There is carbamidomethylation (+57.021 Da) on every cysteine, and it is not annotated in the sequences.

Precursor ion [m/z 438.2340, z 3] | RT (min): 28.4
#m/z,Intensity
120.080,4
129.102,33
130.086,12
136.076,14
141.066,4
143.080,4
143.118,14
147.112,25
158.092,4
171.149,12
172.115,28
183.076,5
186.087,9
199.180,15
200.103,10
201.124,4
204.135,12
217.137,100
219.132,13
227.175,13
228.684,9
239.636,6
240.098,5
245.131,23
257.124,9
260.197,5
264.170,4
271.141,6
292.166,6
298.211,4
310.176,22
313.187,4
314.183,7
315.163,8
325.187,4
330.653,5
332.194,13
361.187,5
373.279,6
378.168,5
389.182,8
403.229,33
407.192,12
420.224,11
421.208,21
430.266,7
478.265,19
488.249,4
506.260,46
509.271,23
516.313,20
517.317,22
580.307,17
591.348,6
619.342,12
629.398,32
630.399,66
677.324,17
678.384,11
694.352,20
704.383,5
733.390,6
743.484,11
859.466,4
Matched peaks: 129.102 is y1-H2O, 130.086 is y1-NH3, 136.076 is Y immonium, 147.112 is y1, 257.124 is int. NAA, 264.170 is a2, 271.141 is int. AAQ, 292.166 is b2, 310.176 is y2, 378.168 is int. YDV, 389.182 is b3-H2O, 407.192 is b3, 420.224 is y3-H2O, 421.208 is y3-NH3, 478.265 is a4, 488.249 is b4-H2O, 506.260 is b4, 509.271 is y4, 580.307 is y5, 591.348 is a5, 619.342 is b5, 677.324 is y6-NH3, 694.352 is y6, 733.390 is b6
First choice: KYDVLNAAQYK (confidence 99%)
PTMs: none; Elemental formula: C60H93N15O18; Theoretical neutral mass: 1311.6823 Da; Explained intensity: 39%; Backbone bonds with an ion: 8 of 10; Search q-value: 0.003; Residues whose order the peaks leave open: K1-Y2, A8-Q9

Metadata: The peptides come from proteins digested with trypsin. Fragmentation was carried out by HCD, with Q Exactive HF as the instrument.